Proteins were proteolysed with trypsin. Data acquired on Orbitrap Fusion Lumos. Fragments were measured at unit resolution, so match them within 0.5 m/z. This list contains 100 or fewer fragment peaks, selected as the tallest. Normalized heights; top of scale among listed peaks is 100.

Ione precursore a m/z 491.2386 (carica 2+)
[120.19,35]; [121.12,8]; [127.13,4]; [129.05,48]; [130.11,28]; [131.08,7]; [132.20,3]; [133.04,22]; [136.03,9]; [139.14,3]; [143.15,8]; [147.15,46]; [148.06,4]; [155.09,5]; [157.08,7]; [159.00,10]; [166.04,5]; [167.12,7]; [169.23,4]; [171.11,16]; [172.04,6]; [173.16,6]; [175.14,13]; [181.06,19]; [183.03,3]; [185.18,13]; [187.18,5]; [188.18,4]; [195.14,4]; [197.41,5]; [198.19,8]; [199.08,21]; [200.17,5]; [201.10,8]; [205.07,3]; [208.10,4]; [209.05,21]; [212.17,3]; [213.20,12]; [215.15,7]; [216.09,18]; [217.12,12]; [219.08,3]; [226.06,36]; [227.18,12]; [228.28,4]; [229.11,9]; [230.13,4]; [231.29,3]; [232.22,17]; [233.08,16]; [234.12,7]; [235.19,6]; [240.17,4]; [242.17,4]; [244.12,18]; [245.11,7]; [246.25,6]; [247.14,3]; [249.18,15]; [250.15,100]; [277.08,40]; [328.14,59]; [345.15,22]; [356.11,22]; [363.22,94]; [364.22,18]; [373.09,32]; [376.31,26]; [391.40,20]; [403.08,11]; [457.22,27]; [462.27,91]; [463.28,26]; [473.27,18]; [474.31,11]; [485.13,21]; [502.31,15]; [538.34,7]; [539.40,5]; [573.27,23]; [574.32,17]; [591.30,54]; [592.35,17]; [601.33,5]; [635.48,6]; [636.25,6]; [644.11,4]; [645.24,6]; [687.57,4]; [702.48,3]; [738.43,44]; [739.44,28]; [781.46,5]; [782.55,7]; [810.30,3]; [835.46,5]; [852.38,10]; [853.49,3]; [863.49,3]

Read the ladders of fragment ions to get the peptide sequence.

Charge 2+ and m/z 491.2386 put the neutral mass of the precursor at 980.463 Da.

The y ladder begins at 19.018 (water plus a proton) and is read from the C-terminus:
y1 147.15: +128.13 = K/Q
y2 250.15: +103.00 = C
y4 462.27: +212.12 = perhaps D + P, or L/I + V (order unknown)
y5 591.30: +129.03 = E
y6 738.43: +147.13 = F
y7 852.38: +113.95 = N
From the final y ion to the full peptide (MH+): 129.09 = E

That gives ENFE{212.12}C(K/Q); these steps do not settle the rest.

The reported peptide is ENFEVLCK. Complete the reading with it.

212.12: VL, 212.152 by calculation
The whole peptide comes to 980.464 Da, against 980.463 measured.

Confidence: 99%
What each peak is:
- imm(F), 120.19
- y1-H2O, 129.05
- y1, 147.15
- a2, 216.09
- b2-H2O, 226.06
- b2, 244.12
- y2, 250.15
- y3-H2O, 345.15
- y3 or a3, 363.22
- b3-H2O, 373.09
- y4, 462.27
- y4 isotope, 463.28
- b4-H2O, 502.31
- y5, 591.30
- y5 isotope, 592.35
- b5-H2O, 601.33
- y6, 738.43
- y6 isotope, 739.44
- y7, 852.38
- y7 isotope, 853.49